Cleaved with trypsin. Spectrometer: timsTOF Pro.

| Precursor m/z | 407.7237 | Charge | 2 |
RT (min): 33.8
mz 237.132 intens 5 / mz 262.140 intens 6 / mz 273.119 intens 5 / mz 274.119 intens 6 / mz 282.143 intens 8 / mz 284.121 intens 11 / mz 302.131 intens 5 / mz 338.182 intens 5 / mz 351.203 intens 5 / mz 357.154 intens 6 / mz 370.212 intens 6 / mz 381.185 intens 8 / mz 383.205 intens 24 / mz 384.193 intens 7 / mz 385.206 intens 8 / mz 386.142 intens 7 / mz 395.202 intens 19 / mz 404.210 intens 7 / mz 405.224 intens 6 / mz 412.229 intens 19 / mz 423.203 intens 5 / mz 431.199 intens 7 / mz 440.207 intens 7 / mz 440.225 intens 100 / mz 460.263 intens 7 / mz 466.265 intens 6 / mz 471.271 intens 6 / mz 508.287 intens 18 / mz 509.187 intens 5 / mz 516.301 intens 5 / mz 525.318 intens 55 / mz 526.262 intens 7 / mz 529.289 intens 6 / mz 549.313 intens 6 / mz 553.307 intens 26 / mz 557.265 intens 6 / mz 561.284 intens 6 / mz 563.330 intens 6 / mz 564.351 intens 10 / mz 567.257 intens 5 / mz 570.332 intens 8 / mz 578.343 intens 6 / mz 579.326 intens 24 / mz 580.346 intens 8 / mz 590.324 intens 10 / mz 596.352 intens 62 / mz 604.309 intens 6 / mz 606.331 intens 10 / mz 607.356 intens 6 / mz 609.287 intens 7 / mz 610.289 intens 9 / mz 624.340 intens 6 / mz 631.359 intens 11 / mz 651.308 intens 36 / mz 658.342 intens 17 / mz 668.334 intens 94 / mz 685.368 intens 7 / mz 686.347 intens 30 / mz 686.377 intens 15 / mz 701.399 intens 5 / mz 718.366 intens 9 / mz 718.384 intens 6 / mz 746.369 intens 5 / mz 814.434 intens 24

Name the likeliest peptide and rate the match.
RPEGLDK (prob. 0.98)

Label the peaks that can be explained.
237.132 b2-NH3+, 262.140 y2+, 383.205 b3+, 412.229 a4+, 423.203 b4-NH3+, 440.225 b4+, 525.318 a5+, 553.307 b5+, 561.284 y5+, 651.308 b6-NH3+, 658.342 y6+, 668.334 b6+

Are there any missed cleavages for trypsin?
None were missed.